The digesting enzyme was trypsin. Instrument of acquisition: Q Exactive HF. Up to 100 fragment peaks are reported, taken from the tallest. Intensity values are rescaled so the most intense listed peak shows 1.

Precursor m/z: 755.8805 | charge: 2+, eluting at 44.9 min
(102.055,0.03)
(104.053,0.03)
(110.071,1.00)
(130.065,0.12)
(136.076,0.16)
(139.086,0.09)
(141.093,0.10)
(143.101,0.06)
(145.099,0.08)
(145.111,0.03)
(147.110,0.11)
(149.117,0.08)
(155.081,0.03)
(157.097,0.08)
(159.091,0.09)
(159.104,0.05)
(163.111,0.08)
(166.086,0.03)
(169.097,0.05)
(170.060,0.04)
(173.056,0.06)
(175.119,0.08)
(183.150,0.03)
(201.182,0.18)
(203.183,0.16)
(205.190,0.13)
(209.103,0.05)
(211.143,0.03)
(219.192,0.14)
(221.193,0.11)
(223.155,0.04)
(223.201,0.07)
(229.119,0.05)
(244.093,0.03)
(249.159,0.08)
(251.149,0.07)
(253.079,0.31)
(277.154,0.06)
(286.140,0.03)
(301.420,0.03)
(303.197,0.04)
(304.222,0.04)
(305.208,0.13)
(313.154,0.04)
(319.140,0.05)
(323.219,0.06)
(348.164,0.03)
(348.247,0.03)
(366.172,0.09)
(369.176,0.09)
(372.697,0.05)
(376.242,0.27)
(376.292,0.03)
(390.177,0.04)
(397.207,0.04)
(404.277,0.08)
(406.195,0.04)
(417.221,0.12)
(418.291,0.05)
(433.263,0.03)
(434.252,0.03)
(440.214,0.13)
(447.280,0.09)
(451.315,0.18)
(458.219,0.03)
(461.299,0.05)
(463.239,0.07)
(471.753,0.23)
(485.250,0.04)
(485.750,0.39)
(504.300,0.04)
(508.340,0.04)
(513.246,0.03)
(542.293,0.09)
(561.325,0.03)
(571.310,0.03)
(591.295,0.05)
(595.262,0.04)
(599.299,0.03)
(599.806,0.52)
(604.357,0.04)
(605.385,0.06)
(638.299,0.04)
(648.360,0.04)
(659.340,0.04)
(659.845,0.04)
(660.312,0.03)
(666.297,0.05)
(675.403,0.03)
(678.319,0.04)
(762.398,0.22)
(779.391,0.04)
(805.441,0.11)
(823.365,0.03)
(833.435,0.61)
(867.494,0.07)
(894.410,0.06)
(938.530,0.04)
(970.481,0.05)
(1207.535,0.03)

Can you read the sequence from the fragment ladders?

Precursor m/z = 755.8805, charge = 2+, neutral mass = 1509.746 Da.

y ladder, starting at 19.018 for water plus a proton, read from the C-terminus:
y1 166.086: +147.068 = F
y2 313.154: +147.068 = F
y(n) 678.319: +365.165 = a stretch that the mass alone does not identify
Last y ion to MH+: 832.43 = a stretch that the mass alone does not identify

b series, reading in from the N-terminus, initial value a proton (1.007):
b1 376.242: +375.235 = A with the terminal +304.21
b2 447.280: +71.038 = A
b3 504.300: +57.020 = G
b4 561.325: +57.025 = G
b5 648.360: +87.035 = S
b6 762.398: +114.038 = N
b7 833.435: +71.037 = A
b8 970.481: +137.046 = H

Joining the ladders at b 970.481 and y 313.154: 228.13 = a gap (could be D + L/I, or E + V, in either order)

Combined: [+304.2054]-AAGGSNAH(228.13 Da)FF. These steps give only the mass of each gap.

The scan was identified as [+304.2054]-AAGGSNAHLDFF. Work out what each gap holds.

- LD: calculated 228.111, observed 228.13
The whole peptide comes to 1509.752 Da, against 1509.746 measured.

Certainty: confident, 99%
Peak labels: {"H immonium": 110.071, "y1": 166.086, "cleaved tag": 305.208, "y2": 313.154, "a1": 348.247, "y6-18^2": 366.172, "b1": 376.242, "b2": 447.280, "b8^2": 485.750, "b3": 504.300, "b9^2": 542.293, "b4": 561.325, "b10-17^2": 591.295, "b10^2": 599.806, "b5": 648.360, "y5-18": 660.312, "y5": 678.319, "b6": 762.398, "a7": 805.441, "b7": 833.435, "b8": 970.481}